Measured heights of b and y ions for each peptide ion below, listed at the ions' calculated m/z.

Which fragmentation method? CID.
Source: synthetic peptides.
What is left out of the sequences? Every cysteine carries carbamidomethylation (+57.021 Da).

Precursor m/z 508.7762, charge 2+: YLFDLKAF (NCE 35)
166.086   0.03 y1
237.123   0.03 y2
277.155   0.38 b2
365.218   0.04 y3
370.703   0.02 y6^2+
424.223   0.06 b3
426.237   0.04 b7^2+
478.302   0.09 y4
539.250   0.03 b4
593.329   0.14 y5
652.334   0.03 b5
740.398   1.00 y6
780.429   0.03 b6
851.466   0.07 b7
853.482   0.02 y7

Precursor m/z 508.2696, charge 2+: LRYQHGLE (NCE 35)
148.060   0.03 y1
261.145   0.04 y2
270.192   0.03 b2
318.166   0.04 y3
349.690   0.09 b5^2+
378.201   0.81 b6^2+
433.256   0.04 b3
434.743   1.00 b7^2+
451.728   0.05 y7^2+
455.225   0.16 y4
561.314   0.15 b4
698.373   0.24 b5
746.347   0.04 y6
755.395   0.11 b6
868.479   0.04 b7

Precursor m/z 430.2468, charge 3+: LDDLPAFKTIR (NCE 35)
229.118   0.19 b2
344.145   0.04 b3
389.251   0.01 y3
416.756   0.19 y7^2+
473.298   0.17 y8^2+
530.811   1.00 y9^2+
588.325   0.56 y10^2+

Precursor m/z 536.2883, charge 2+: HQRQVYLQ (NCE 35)
260.160   0.09 y2
266.125   0.04 b2
406.712   0.37 b6^2+
422.226   0.02 b3
423.224   0.06 y3
463.254   1.00 b7^2+
467.759   0.01 y7^2+
522.292   0.01 y4
550.284   0.02 b4
649.353   0.18 b5
650.351   0.05 y5
806.452   0.15 y6
812.416   0.18 b6
925.500   0.23 b7
934.510   0.12 y7

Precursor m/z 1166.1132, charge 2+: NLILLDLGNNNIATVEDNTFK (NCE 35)
341.218   0.04 b3
395.229   0.01 y3
454.302   0.06 b4
509.272   0.12 y4
567.386   0.01 b5
569.293   0.02 y10^2+
624.299   0.14 y5
682.413   0.10 b6
753.341   0.97 y6
768.868   0.03 y14^2+
795.497   0.11 b7
852.410   0.44 y7
939.466   0.02 y17^2+
953.457   0.58 y8
966.562   0.08 b9
996.008   0.04 y18^2+
1024.495   1.00 y9
1052.550   0.10 y19^2+
1080.605   0.14 b10
1109.092   0.09 y20^2+
1137.579   0.18 y10
1194.648   0.09 b11
1251.622   0.12 y11
1307.732   0.74 b12
1365.664   0.20 y12
1378.769   0.32 b13
1479.817   0.37 b14
1536.729   0.59 y14
1578.885   0.31 b15
1649.813   0.21 y15
1707.928   0.22 b16
1764.840   0.35 y16
1822.954   0.04 b17
1877.924   0.20 y17
1936.997   0.06 b18
1991.008   0.03 y18

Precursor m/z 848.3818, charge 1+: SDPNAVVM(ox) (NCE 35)
265.122   0.03 y2
364.190   0.04 y3
435.227   0.03 y4
485.199   0.09 b5
549.270   0.03 y5
584.267   0.88 b6
646.323   0.40 y6
683.336   1.00 b7

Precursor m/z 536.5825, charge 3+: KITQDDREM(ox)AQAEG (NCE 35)
205.082   0.02 y2
276.119   0.03 y3
454.201   0.01 y8^2+
493.749   0.03 b8^2+
511.714   1.00 y9^2+
567.266   0.04 b9^2+
602.785   0.07 b10^2+
666.814   0.34 b11^2+
702.333   0.44 b12^2+
740.323   0.05 y13^2+
766.854   0.37 b13^2+

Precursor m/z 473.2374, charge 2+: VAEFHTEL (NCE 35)
171.113   0.33 b2
300.155   0.08 b3
362.192   0.04 y3
388.185   0.04 y6^2+
407.690   0.32 b7^2+
423.703   0.03 y7^2+
447.224   0.02 b4
499.251   0.06 y4
584.283   0.06 b5
646.320   0.24 y5
685.330   0.03 b6
775.362   1.00 y6
814.373   0.33 b7
846.399   0.25 y7

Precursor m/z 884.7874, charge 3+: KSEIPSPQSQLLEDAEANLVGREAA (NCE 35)
415.230   0.04 y8^2+
446.236   0.07 y4
458.261   0.07 b4
503.257   0.17 y5
602.326   0.09 y6
642.346   0.04 b6
654.862   0.04 b12^2+
715.410   0.02 y7
719.383   0.04 b13^2+
776.896   0.02 b14^2+
812.415   0.11 b15^2+
829.453   0.04 y8
849.936   0.09 y16^2+
867.457   0.09 b8
900.490   0.02 y9
912.455   0.13 b17^2+
969.476   0.09 b18^2+
1026.018   0.37 b19^2+
1075.552   1.00 b20^2+
1098.051   0.04 y21^2+
1104.063   0.33 b21^2+
1182.114   0.50 b22^2+
1246.635   0.43 b23^2+

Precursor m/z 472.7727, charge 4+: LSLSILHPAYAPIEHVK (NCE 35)
201.123   0.09 b2
361.713   0.10 y6^2+
375.541   0.04 y10^3+
383.240   0.02 y3
496.617   0.03 y13^3+
512.283   0.02 y4
525.628   0.62 y14^3+
548.313   0.02 b10^2+
563.323   1.00 y15^3+
583.832   0.03 b11^2+
592.333   0.40 y16^3+
625.367   0.01 y5
631.338   0.03 y11^2+
632.358   0.01 b12^2+
687.880   0.07 y12^2+
688.900   0.02 b13^2+
722.420   0.07 y6
744.422   0.07 y13^2+
787.938   0.17 y14^2+
793.457   0.01 y7

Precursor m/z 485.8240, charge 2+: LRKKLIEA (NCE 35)
219.098   0.04 y2
270.192   0.02 b2
320.237   0.01 b5^2+
332.182   0.03 y3
376.779   0.20 b6^2+
398.287   0.04 b3
429.282   0.02 y7^2+
441.300   1.00 b7^2+
445.266   0.02 y4
526.382   0.06 b4
573.361   0.02 y5
639.466   0.09 b5
701.456   0.03 y6
752.550   0.24 b6
881.593   0.01 b7

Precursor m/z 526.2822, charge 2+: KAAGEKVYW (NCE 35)
200.139   0.09 b2
205.097   0.62 y1
229.124   0.04 b5^2+
271.176   0.05 b3
298.166   0.02 y4^2+
328.198   0.06 b4
342.706   0.04 b7^2+
362.687   0.05 y5^2+
368.160   0.93 y2
391.198   0.08 y6^2+
424.237   0.84 b8^2+
426.716   0.13 y7^2+
457.241   0.31 b5
462.235   0.11 y8^2+
467.229   0.20 y3
585.336   0.27 b6
595.324   0.18 y4
684.404   0.62 b7
724.366   0.07 y5
781.388   0.25 y6
847.467   0.96 b8
852.425   0.65 y7
923.462   1.00 y8

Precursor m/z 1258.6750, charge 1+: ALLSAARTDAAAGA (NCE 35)
683.420   0.06 b7
732.363   0.01 y8
784.468   0.03 b8
803.401   0.02 y9
899.495   1.00 b9
970.532   0.05 b10
1041.569   0.04 b11
1169.627   0.15 b13
1187.638   0.25 y13